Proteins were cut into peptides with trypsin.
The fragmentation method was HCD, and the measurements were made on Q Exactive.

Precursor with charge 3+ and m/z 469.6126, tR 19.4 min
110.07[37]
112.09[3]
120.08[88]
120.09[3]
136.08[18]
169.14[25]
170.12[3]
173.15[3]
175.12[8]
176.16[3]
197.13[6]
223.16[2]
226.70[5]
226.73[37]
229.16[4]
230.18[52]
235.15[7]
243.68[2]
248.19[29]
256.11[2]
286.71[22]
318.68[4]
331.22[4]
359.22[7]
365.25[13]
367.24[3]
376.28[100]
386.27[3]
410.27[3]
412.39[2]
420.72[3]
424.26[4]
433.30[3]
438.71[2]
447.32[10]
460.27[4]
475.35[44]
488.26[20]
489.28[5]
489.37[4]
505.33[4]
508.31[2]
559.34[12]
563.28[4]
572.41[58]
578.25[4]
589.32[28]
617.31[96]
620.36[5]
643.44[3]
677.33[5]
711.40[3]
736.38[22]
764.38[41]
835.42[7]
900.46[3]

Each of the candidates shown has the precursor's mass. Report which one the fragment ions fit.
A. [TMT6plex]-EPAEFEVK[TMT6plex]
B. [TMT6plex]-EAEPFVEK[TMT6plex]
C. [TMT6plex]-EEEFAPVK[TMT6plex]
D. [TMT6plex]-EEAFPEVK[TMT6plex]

Answer: C
Matches among the b and y ions: 3 for A, 4 for B, 10 for C and 5 for D.

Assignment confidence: confident, 99%
Annotation: 376.28 y1; 475.35 y2; 572.41 y3; 286.71 y3++; 643.44 y4; 359.22 b1; 488.26 b2; 617.31 b3; 764.38 b4; 835.42 b5; 331.22 a1; 460.27 a2; 589.32 a3; 736.38 a4; 169.14 internal PV-CO; 197.13 internal PV; 120.08 imm F; 230.18 cleaved tag